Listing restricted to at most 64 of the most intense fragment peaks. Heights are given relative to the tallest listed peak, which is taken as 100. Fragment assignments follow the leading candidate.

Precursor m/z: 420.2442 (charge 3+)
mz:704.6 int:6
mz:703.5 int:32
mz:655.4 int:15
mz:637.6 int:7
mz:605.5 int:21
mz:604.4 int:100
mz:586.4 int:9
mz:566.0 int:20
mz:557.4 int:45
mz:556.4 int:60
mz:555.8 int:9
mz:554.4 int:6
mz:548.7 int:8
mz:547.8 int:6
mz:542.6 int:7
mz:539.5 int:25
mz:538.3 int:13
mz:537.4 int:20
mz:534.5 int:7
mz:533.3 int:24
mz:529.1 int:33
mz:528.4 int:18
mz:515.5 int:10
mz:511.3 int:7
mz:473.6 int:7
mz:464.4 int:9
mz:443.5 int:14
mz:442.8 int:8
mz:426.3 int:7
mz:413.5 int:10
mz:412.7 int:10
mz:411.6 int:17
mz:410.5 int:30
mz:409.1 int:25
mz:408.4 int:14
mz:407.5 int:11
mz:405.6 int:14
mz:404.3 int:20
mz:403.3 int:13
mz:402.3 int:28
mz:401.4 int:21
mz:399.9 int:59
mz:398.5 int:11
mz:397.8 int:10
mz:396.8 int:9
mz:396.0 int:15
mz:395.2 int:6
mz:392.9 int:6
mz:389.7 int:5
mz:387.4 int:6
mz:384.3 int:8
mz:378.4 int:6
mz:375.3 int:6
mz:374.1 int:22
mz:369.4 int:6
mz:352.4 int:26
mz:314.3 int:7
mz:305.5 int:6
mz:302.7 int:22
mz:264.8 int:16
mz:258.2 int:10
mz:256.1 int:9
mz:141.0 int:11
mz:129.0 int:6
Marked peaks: [(404.3, "y3"), (533.3, "y4"), (604.4, "y5"), (302.7, "y5²⁺"), (703.5, "y6"), (352.4, "y6²⁺"), (409.1, "y7²⁺"), (537.4, "y9²⁺"), (314.3, "b2"), (556.4, "b4"), (655.4, "b5"), (258.2, "y2-H2O"), (399.9, "y7-H2O²⁺"), (426.3, "b3-NH3"), (547.8, "b9-H2O²⁺"), (528.4, "a4 or y9-H2O²⁺"), (534.5, "y4 iso1"), (605.5, "y5 iso1"), (704.6, "y6 iso1")]
Peptide candidates:
1. [+57.0215]-KQEIVAEKEK | toss-up, 55%
Neutral mass: 1257.711 Da

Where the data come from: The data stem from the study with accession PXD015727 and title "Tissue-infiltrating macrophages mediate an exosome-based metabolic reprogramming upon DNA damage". The sample originates from Mus musculus. Conditions of this sample: run type: fraction series; material: bone marrow-derived macrophage conditioned medium; medium: serum-free medium; time: 24 hours culture; extract: SDS-PAGE gel slices, in-gel trypsin digest. Proteins were subjected to digestion with trypsin. Acquired on LTQ Orbitrap. Fragment m/z values are accurate only to about 0.5.